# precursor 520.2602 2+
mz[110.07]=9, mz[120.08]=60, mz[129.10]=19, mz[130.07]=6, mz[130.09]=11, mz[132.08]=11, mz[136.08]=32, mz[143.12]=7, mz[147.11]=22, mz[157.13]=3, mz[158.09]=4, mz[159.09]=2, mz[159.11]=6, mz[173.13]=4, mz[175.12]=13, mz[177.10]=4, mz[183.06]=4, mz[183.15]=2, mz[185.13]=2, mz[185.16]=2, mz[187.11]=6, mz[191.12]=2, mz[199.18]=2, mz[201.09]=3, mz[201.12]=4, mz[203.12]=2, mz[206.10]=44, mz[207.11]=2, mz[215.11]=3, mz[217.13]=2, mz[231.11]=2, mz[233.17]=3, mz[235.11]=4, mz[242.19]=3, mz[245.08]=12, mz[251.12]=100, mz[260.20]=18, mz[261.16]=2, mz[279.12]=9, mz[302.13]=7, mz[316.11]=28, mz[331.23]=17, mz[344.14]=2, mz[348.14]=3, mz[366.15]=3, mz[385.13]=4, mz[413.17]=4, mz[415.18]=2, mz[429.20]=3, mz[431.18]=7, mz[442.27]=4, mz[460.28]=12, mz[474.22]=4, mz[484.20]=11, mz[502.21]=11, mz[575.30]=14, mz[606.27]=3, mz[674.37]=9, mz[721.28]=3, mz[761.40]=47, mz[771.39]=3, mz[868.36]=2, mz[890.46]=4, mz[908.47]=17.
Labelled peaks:
147.11	y1 +K
260.20	y2 +L
331.23	y3 +A
460.28	y4 +E
575.30	y5 +D
674.37	y6 +V
761.40	y7 +S
908.47	y8 +F
279.12	b2 +MF
366.15	b3 +S
129.10	y1-H2O
130.09	y1-NH3
242.19	y2-H2O
442.27	y4-H2O
890.46	y8-H2O
348.14	b3-H2O
251.12	a2
157.13	internal AL-CO
159.11	internal SV-CO
185.13	internal AL
187.11	internal SV
201.09	internal EA
207.11	internal FS-CO
235.11	internal FS
245.08	internal DE
302.13	internal SVD
316.11	internal DEA
344.14	internal VDE
415.18	internal VDEA
429.20	internal DEAL
431.18	internal SVDE
120.08	Imm-F
Call: MFSVDEALK - 99%
PTMs: none
Calculated monoisotopic mass: 1038.5056 Da
Bond coverage: 8 of 8
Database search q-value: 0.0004
Observed mass: 1038.506 Da
Order taken from the database: none

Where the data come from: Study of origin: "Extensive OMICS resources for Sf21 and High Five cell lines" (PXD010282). The study covers Spodoptera frugiperda and Trichoplusia ni. The sample: strain: Sf21; material: cells; extract: tryptic peptides, high pH reversed-phase prefractionated; method: MaxQuant Andromeda peak list, HCD FTMS. Protease used: trypsin. Note that fragments of known charge are reported as if singly charged.